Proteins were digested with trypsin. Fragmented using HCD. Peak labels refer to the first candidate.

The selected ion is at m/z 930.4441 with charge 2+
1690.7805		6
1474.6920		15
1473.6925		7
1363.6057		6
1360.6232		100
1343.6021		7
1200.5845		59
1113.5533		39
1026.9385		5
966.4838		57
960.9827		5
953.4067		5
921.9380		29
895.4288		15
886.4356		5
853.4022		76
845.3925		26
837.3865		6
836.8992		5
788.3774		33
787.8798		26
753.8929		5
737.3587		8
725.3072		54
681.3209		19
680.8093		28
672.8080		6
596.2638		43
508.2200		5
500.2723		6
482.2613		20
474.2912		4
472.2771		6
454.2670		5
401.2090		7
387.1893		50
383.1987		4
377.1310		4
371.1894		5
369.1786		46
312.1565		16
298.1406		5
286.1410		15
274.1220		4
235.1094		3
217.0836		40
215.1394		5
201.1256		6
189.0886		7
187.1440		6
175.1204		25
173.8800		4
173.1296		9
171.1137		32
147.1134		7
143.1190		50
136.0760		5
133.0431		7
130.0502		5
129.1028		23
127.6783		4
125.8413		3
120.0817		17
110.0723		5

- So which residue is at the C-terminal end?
  R, arginine.

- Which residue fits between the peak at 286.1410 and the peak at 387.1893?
  Here the gap is 101.0483, a match for threonine (T) with its residue mass of 101.0477.

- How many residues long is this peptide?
  15 residues long.

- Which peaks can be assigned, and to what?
  175.1204 y1 +R, 596.2638 y4 +NC[Carbamidomethyl]F, 725.3072 y5 +E, 853.4022 y6 +K, 966.4838 y7 +L, 1113.5533 y8 +F, 1200.5845 y9 +S, 1360.6232 y10 +C[Carbamidomethyl], 680.8093 y10^2, 1473.6925 y11 +I, 737.3587 y11^2, 787.8798 y12^2 +T, 845.3925 y13^2 +D, 171.1137 b2 +AV, 286.1410 b3 +D, 387.1893 b4 +T, 500.2723 b5 +I, 1343.6021 y10-NH3, 369.1786 b4-H2O, 482.2613 b5-H2O, 681.3209 b12-NH3^2, 143.1190 a2, 472.2771 a5, 921.9380 p-NH3^2, 187.1440 TI-CO internal, 189.0886 DT-CO internal, 215.1394 TI internal, 217.0836 DT internal, 235.1094 SF internal, 274.1220 IC[Carbamidomethyl] internal, 120.0817 immonium F, 133.0431 immonium C(cam), 788.3774 y12^2 M+1

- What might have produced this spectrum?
  AVDTIC[Carbamidomethyl]SFLKENC[Carbamidomethyl]FR [99%]

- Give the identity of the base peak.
  You are looking at y10 at m/z 1360.6232, which corresponds to the last 10 residues (CSFLKENCFR), charge 1+.